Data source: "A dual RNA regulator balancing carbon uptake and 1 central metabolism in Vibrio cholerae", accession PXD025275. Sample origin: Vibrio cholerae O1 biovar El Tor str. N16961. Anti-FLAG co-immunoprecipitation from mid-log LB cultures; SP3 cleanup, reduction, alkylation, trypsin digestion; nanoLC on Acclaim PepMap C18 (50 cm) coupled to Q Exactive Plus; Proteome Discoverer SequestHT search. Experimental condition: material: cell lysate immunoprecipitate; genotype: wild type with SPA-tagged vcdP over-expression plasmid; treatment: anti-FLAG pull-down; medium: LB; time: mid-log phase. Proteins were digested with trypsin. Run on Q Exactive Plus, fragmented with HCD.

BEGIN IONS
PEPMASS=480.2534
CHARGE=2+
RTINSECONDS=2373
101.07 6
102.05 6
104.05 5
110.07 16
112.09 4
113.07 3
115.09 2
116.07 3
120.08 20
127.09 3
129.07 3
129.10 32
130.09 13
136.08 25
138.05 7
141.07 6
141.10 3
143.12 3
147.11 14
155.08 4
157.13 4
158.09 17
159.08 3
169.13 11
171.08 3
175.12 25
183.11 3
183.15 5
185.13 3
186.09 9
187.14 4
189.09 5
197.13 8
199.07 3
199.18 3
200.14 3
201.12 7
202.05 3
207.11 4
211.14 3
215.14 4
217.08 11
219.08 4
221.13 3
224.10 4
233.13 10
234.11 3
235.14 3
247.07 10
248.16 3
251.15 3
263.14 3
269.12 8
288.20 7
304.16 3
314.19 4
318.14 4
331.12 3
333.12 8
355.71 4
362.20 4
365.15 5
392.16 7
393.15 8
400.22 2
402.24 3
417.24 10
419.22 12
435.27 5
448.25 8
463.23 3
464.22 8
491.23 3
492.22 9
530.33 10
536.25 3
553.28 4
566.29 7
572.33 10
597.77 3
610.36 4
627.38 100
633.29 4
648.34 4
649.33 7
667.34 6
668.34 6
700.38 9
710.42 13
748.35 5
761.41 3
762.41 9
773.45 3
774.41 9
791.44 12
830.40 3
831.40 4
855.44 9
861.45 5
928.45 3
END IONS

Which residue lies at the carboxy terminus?
R, that is, arginine.

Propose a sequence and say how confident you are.
  NAM(ox)PLLER (99%)

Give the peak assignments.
{"y1": 175.12, "y2": 304.16, "y3": 417.24, "y4": 530.33, "y5": 627.38, "y5^2": 314.19, "y6": 774.41, "b2": 186.09, "b3": 333.12, "y3-NH3": 400.22, "y6-CH4SO": 710.42, "b3-CH4SO": 269.12, "a2": 158.09, "prec-CH4SO^2": 448.25, "imm E": 102.05, "imm M": 104.05, "imm R-NH3": 112.09}

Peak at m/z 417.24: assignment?
At m/z 417.24 the ion is y3, which denotes the last 3 residues (LER), charge 1+.

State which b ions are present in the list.
b2 and b3.